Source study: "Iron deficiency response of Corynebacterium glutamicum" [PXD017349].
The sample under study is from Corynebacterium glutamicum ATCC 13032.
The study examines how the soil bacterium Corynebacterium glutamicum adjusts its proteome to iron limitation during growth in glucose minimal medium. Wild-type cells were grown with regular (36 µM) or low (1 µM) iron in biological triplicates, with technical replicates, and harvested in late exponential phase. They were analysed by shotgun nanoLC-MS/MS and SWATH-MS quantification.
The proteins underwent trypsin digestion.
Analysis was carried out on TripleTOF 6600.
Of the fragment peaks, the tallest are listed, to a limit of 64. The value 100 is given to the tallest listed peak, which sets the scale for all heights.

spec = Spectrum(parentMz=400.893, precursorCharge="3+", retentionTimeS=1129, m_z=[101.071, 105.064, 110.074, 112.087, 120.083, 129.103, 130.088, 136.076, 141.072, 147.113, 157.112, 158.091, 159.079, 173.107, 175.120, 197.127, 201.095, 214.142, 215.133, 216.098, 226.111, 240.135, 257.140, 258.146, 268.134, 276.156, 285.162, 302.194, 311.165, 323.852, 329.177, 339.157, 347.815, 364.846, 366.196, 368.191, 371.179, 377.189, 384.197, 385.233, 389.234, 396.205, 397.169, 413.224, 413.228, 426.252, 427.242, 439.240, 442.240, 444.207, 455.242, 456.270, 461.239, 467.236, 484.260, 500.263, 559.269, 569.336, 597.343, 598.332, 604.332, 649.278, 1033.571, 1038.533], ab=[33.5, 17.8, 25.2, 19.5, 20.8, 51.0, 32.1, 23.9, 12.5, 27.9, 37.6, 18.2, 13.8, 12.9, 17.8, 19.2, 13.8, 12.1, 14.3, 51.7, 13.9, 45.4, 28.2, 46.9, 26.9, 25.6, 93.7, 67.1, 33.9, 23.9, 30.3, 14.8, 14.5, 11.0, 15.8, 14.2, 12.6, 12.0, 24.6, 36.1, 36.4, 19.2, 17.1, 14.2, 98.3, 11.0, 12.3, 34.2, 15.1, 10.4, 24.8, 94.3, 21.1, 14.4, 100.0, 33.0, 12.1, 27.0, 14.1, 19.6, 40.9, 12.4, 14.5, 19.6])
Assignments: 147.113 y1+; 276.156 y2+; 389.234 y3+; 604.332 y5+; 285.162 b2+; 413.224 b3+; 484.260 b4+; 597.343 b5+; 129.103 y1-H2O+; 130.088 y1-NH3+; 258.146 y2-H2O+; 500.263 y4-NH3+; 396.205 b3-NH3+; 467.236 b4-NH3+; 385.233 a3+; 101.071 imm Q; 112.087 imm R-NH3
Proposed peptide: RQQALSQLEK [very high, 99%]
Mods: none | Backbone bonds with an ion: 7 of 9 | Taxon: Corynebacterium glutamicum